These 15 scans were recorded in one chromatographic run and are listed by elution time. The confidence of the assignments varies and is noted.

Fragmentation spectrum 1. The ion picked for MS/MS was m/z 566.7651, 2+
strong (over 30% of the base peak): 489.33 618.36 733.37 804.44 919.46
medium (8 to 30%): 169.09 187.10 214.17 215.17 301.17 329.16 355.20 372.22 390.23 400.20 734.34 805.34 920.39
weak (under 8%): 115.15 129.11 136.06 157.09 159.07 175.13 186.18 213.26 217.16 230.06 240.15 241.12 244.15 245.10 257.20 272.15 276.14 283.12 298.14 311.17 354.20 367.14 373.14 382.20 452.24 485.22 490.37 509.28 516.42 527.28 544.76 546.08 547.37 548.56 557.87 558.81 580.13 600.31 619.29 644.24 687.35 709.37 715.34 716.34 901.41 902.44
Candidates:
* GGVDAN(+0.98)EVNTR: 99%
Residues whose order the peaks leave open: none
Peak annotations:
b(2): 115.15
y(1)-H2O: 157.09
y(1): 175.13
a(3): 186.18
b(3): 214.17
y(2): 276.14
a(4): 301.17
b(4)-H2O: 311.17
b(4): 329.16
y(3)-H2O or a(5): 372.22
b(5)-H2O: 382.20
y(3): 390.23
b(5): 400.20
y(4): 489.33
y(4) 13C: 490.37
y(5)-H2O: 600.31
y(5): 618.36
y(5) 13C: 619.29
b(7): 644.24
y(6)-NH3: 716.34
y(6): 733.37
y(6) 13C: 734.34
y(7): 804.44
y(7) 13C: 805.34
y(8)-H2O: 901.41
y(8): 919.46
y(8) 13C: 920.39

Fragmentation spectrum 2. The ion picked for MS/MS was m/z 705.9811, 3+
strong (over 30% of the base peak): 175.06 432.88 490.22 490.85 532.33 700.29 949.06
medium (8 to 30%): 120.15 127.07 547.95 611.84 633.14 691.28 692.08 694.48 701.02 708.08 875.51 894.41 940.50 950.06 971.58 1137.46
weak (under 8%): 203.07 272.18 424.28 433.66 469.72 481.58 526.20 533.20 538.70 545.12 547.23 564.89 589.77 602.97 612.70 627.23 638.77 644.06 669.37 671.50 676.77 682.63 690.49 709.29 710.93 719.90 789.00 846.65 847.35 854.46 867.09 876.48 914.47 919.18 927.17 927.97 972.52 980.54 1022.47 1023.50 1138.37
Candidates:
* AMFGDRTN(+0.98)ENDRYGQANR: 50%
* AMFGDRTNEN(+0.98)DRYGQANR: 45%
Localization is not certain.
Peak annotations, assuming the first:
imm(F): 120.15
y(1): 175.06
b(2): 203.07
y(2)-NH3: 272.18
y(7) 2+: 432.88
y(8) 2+: 490.22
y(13) 3+: 532.33
y(5): 545.12
y(9) 2+: 547.23
y(10) 2+: 611.84
y(11) 2+: 669.37
y(6)-NH3: 691.28
precursor-H2O 3+: 700.29
y(6): 708.08
y(12) 2+: 719.90
b(8): 894.41
b(16) 2+: 914.47
b(17) 2+: 971.58
b(10): 1137.46
b(10) 13C: 1138.37

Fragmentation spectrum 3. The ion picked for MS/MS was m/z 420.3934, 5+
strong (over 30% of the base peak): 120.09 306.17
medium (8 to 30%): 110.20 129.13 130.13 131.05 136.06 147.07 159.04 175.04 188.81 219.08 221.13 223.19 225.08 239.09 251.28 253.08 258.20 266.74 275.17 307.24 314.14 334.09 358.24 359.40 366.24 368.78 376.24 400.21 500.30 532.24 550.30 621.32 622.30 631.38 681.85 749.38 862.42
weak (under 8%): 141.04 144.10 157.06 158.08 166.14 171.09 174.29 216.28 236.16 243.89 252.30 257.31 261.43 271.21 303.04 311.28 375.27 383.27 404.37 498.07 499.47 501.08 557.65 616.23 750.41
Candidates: no reliable match

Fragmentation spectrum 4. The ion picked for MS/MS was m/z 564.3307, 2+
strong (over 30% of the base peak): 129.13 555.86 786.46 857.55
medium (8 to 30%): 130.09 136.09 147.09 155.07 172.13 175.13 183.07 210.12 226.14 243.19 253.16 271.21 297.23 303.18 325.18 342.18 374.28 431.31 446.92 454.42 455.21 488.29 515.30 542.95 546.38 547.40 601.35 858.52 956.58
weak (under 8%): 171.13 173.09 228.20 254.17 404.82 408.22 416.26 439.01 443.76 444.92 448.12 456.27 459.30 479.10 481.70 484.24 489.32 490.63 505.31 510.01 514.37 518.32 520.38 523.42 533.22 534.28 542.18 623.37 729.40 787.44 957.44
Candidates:
* (+43.01)-KVAGQLNAGVK: 90%
Residues whose order the peaks leave open: G9-V10
Peak annotations:
y(1)-H2O: 129.13
y(1): 147.09
b(1): 172.13
y(2)-H2O: 228.20
a(2): 243.19
b(2)-H2O: 253.16
b(2): 271.21
y(3): 303.18
b(3)-NH3: 325.18
b(3): 342.18
y(4): 374.28
y(5): 488.29
y(5) 13C: 489.32
y(6): 601.35
b(6)-NH3: 623.37
y(7): 729.40
y(8): 786.46
y(8) 13C: 787.44
y(9): 857.55
y(9) 13C: 858.52
y(10): 956.58
y(10) 13C: 957.44

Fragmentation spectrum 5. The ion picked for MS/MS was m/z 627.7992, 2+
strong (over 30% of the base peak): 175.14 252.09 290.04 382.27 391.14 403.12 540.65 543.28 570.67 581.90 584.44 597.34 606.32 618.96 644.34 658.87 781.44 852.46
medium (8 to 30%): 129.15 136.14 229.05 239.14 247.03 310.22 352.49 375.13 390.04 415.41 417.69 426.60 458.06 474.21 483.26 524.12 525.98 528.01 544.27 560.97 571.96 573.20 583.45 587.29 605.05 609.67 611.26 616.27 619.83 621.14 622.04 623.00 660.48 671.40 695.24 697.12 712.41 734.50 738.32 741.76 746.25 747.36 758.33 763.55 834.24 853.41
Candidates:
* (+43.01)-MDIAHTPAAER: 85%
Residues whose order the peaks leave open: M1-D2, P7-E10
Peak annotations:
y(1): 175.14
b(2): 290.04
a(3) or y(3): 375.13
y(7) 2+: 391.14
b(3): 403.12
b(4): 474.21
y(9) 2+: 483.26
y(10) 2+ or b(10) 2+: 540.65
y(5): 543.28
y(5) 13C: 544.27
b(5): 611.26
precursor-H2O 2+: 618.96
y(6): 644.34
b(6): 712.41
y(7): 781.44
y(8): 852.46
y(8) 13C: 853.41

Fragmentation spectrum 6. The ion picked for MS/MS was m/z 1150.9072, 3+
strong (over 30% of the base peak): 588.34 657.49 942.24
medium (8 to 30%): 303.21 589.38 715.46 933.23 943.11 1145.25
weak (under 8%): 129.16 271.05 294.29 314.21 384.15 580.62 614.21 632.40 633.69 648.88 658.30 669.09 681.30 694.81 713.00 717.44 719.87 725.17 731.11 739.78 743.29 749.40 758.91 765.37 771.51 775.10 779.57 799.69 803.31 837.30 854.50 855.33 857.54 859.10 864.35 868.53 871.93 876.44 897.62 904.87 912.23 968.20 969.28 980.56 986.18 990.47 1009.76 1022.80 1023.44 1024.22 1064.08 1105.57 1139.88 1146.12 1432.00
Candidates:
* QALAEAQAASGQAQQN(+0.98)GQRLDQLGGRVDGVEQR: 55%
Peak annotations:
y(2): 303.21
b(4): 384.15
y(5): 588.34
y(5) 13C: 589.38
y(12) 2+: 657.49
b(8)-H2O: 765.37
y(14) 2+: 771.51
b(9): 854.50
y(17)-H2O 2+: 933.23
y(17) 2+: 942.24
precursor-H2O 3+: 1145.25

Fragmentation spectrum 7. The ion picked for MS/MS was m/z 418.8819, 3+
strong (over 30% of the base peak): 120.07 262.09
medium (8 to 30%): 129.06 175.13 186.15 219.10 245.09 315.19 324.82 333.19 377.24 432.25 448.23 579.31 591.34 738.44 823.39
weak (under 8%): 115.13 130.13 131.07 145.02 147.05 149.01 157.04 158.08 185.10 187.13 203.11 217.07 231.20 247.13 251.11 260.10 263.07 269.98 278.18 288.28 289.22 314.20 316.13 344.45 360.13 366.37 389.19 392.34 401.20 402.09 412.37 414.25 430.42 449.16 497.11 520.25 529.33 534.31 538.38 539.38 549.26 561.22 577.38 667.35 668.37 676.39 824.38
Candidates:
* VGKFPFMAN(+0.98)SR: 99%
Residues whose order the peaks leave open: V1-F4
Peak annotations:
imm(F): 120.07
a(2): 129.06
y(1)-NH3: 158.08
y(1): 175.13
y(2)-NH3: 245.09
y(2): 262.09
y(3)-NH3: 360.13
y(3): 377.24
b(4)-H2O: 414.25
b(4): 432.25
y(4): 448.23
y(4) 13C: 449.16
b(5): 529.33
y(5): 579.31
b(6): 676.39
y(7): 823.39
y(7) 13C: 824.38

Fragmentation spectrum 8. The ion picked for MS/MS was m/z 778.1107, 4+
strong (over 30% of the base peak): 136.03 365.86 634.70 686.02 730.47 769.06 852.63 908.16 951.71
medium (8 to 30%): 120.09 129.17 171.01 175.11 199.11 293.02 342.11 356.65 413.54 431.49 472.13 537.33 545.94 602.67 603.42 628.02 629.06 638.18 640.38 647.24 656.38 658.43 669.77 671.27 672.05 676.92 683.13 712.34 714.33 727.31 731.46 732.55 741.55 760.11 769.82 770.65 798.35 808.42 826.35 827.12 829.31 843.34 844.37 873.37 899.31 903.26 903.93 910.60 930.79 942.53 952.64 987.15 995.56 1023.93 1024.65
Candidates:
* TPYMYSTYEAPTFGEPEDEAVPSDRKK at M+1: 90%
Residues whose order the peaks leave open: T1-P2, Y3-Y5, S6-T7, Y8-E9, F13-E15, P16-V21, P22-D24, R25-K27
Peak annotations:
imm(F): 120.09
imm(Y): 136.03
b(2): 199.11
y(6) 2+: 365.86
y(3): 431.49
y(17) 3+: 634.70
b(5): 656.38
y(12) 2+: 686.02
y(6): 730.47
y(6) 13C: 731.46
b(7)-H2O: 826.35
b(7): 844.37
y(15) 2+: 852.63
y(16) 2+: 903.26
y(17) 2+: 951.71
y(18) 2+: 987.15

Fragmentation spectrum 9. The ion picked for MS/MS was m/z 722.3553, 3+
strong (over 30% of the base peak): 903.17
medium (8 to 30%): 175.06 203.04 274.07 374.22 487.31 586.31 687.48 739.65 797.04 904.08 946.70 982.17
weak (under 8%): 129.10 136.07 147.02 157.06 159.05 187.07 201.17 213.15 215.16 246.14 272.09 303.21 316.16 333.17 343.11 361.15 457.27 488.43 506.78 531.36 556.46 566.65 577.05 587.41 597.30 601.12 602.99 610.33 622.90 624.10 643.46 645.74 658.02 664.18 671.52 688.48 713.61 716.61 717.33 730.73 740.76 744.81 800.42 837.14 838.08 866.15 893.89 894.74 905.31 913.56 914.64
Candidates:
* SN(+0.98)ASPDDAREGYTLTVLAAGR: 98%
Residues whose order the peaks leave open: S1-N2, P5-D6, D7-T13, A19-G20
Peak annotations:
imm(Y): 136.07
y(1)-H2O: 157.06
y(1): 175.06
b(2): 203.04
a(3): 246.14
b(3): 274.07
y(3): 303.21
b(4)-H2O: 343.11
b(4): 361.15
y(4): 374.22
y(5): 487.31
y(5) 13C: 488.43
y(6): 586.31
y(7): 687.48
y(7) 13C: 688.48
y(14) 2+ or b(14) 2+: 739.65
y(15) 2+: 797.04
y(8): 800.42
y(17) 2+: 903.17
y(18) 2+: 946.70
y(19) 2+: 982.17

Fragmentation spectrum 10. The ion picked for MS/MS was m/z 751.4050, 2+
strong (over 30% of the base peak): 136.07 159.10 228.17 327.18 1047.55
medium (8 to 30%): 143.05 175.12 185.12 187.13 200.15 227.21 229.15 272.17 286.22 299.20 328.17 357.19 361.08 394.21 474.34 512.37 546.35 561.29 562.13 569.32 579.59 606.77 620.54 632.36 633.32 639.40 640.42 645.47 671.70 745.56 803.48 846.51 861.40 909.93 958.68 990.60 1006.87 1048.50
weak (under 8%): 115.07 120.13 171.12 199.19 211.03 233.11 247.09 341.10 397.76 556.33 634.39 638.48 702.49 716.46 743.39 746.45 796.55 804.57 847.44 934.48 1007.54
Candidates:
* (+43.01)-AIVQGGSTIASLGER: 85%
Residues whose order the peaks leave open: G13-E14
Peak annotations:
b(1): 115.07
y(1): 175.12
a(2): 200.15
b(2): 228.17
y(2)-H2O: 286.22
a(3): 299.20
b(3): 327.18
y(3): 361.08
y(4): 474.34
b(5): 512.37
y(5): 561.29
y(5) 13C: 562.13
b(6): 569.32
y(6): 632.36
y(6) 13C: 633.32
b(7)-NH3: 639.40
y(7): 745.56
y(7) 13C: 746.45
y(8): 846.51
y(8) 13C: 847.44
y(10): 990.60
y(11): 1047.55
y(11) 13C: 1048.50

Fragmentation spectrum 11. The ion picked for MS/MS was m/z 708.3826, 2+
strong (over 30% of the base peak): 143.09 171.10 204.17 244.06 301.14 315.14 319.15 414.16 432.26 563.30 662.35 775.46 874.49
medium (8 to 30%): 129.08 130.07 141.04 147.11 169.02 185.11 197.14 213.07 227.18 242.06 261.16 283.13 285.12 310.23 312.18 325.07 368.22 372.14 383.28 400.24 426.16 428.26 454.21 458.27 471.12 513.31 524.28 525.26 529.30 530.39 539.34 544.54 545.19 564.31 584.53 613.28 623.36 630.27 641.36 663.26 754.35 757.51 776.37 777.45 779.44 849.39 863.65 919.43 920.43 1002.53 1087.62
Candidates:
* GLAGDQVLVMLN(+0.98)GK: 99%
Residues whose order the peaks leave open: G1-L2, G4-D5
Peak annotations:
y(1)-H2O: 129.08
a(2): 143.09
y(1): 147.11
b(2): 171.10
y(2): 204.17
b(3): 242.06
y(3)-H2O: 301.14
y(3): 319.15
b(5): 414.16
y(4): 432.26
b(6)-H2O: 524.28
b(6)-NH3: 525.26
y(5)-H2O: 545.19
y(5): 563.30
y(5) 13C: 564.31
a(7): 613.28
b(7)-H2O or y(12) 2+: 623.36
b(7): 641.36
y(6): 662.35
y(6) 13C: 663.26
b(8): 754.35
y(7): 775.46
y(7) 13C: 776.37
y(8): 874.49
y(9): 1002.53

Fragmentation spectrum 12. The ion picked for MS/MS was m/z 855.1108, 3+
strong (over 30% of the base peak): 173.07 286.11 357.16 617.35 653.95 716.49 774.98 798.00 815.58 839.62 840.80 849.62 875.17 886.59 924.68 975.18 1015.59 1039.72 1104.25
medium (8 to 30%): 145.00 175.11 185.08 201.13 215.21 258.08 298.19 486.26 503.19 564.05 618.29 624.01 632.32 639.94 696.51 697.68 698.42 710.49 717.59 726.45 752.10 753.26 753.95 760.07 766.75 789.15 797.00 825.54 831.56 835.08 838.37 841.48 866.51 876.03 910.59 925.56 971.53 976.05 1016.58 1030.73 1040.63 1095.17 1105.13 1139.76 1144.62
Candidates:
* (+43.01)-EIAEETVRPTHLEEAVVNSLQR: 90%
Residues whose order the peaks leave open: T6-R8, P9-H11, S19-Q21
Peak annotations:
a(1): 145.00
b(1): 173.07
y(1): 175.11
a(2): 258.08
b(2): 286.11
b(3): 357.16
y(4): 503.19
y(5): 617.35
y(5) 13C: 618.29
b(11) 2+: 653.95
b(12) 2+: 710.49
y(6): 716.49
y(6) 13C: 717.59
b(13) 2+: 774.98
y(14) 2+: 797.00
y(21) 3+: 798.00
y(7): 815.58
b(14) 2+: 839.62
y(15) 2+ or b(15) 2+: 875.17
y(8): 886.59
y(16) 2+ or b(16) 2+: 924.68
b(8): 971.53
y(17) 2+: 975.18
y(9): 1015.59
y(9) 13C: 1016.58
y(18) 2+: 1039.72
y(19) 2+: 1104.25
y(20) 2+: 1139.76
y(10): 1144.62

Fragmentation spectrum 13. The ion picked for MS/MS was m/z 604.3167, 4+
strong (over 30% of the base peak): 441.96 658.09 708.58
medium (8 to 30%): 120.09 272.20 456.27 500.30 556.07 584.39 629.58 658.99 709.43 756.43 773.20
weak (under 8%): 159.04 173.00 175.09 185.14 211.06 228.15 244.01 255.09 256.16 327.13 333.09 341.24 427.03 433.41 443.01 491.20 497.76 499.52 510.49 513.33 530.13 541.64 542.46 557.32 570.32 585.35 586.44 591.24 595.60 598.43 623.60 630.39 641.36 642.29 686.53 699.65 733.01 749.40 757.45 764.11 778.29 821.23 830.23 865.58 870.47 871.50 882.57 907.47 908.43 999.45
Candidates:
* ARLN(+0.98)GAGDNETGFLDPLREIVR: 98%
Residues whose order the peaks leave open: A1-R2, L14-D15, P16-V21
Peak annotations:
imm(F): 120.09
y(1): 175.09
b(2): 228.15
b(3): 341.24
y(7) 2+: 441.96
b(4): 456.27
b(10) 2+: 500.30
b(5): 513.33
y(9) 2+: 556.07
b(6): 584.39
b(6) 13C: 585.35
y(10) 2+: 629.58
b(7): 641.36
b(7) 13C: 642.29
y(11) 2+: 658.09
y(12) 2+: 708.58
b(8): 756.43
b(8) 13C: 757.45
y(13) 2+: 773.20
y(7)-NH3: 865.58
b(9): 870.47
b(9) 13C: 871.50
y(7): 882.57
b(10): 999.45

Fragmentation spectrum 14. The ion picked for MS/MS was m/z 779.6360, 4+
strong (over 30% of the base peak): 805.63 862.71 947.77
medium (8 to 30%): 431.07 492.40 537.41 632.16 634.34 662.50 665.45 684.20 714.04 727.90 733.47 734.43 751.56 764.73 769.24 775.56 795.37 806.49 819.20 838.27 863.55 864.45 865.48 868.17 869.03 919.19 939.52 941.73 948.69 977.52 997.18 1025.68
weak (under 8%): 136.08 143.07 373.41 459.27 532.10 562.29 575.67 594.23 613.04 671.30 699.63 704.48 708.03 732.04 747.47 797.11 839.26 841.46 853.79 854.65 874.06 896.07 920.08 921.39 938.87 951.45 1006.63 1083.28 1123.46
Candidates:
* (+43.01)-YSHYDELDGVGINPNRHQLMAGLGLRF: 80%
Peak annotations:
imm(Y): 136.08
b(3): 431.07
y(4): 492.40
y(14) 3+: 537.41
b(9) 2+: 562.29
b(4): 594.23
y(17) 3+: 632.16
y(6): 662.50
y(19) 3+: 684.20
y(7): 733.47
y(7) 13C: 734.43
b(19) 3+: 751.56
y(14) 2+: 805.63
b(6): 838.27
b(6) 13C: 839.26
y(15) 2+: 862.71
y(8): 864.45
y(8) 13C: 865.48
y(16) 2+: 919.19
y(25) 3+: 941.73
y(17) 2+: 947.77
b(7): 951.45
y(9): 977.52
y(18) 2+: 997.18
y(19) 2+: 1025.68
y(20) 2+: 1083.28
b(9): 1123.46

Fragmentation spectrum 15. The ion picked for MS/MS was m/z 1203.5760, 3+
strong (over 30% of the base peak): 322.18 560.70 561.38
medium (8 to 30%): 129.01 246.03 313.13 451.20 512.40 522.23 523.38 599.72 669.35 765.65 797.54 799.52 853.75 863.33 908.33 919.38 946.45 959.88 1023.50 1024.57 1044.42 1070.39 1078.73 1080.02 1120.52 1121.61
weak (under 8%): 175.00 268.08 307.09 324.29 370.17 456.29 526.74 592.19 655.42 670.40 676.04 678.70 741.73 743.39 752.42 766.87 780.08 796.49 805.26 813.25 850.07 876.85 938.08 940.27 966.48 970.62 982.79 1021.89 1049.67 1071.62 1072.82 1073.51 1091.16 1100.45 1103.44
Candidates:
* ILSPDKIVVLPDM(+15.99)AAGC(+57.02)SLEDSC(+57.02)PPEQFAEFR at M+1: 90%
Residues whose order the peaks leave open: I1-L10, P11-C23, P25-E26
Peak annotations:
y(1): 175.00
y(2): 322.18
y(3): 451.20
y(8) 2+: 512.40
y(4): 522.23
y(9) 2+: 560.70
y(5): 669.35
y(5) 13C: 670.40
y(6): 797.54
y(7)-H2O: 908.33
y(8): 1023.50
y(8) 13C: 1024.57
b(10): 1078.73
y(9): 1120.52
y(9) 13C: 1121.61

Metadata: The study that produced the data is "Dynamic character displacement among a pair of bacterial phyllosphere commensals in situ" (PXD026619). Species in the dataset: Rhizobium sp. Leaf68 and Sphingomonas sp. Leaf257. Proteolytic enzyme: trypsin. Run on Orbitrap Fusion, fragmented with HCD. Fragment m/z values are accurate only to about 0.5.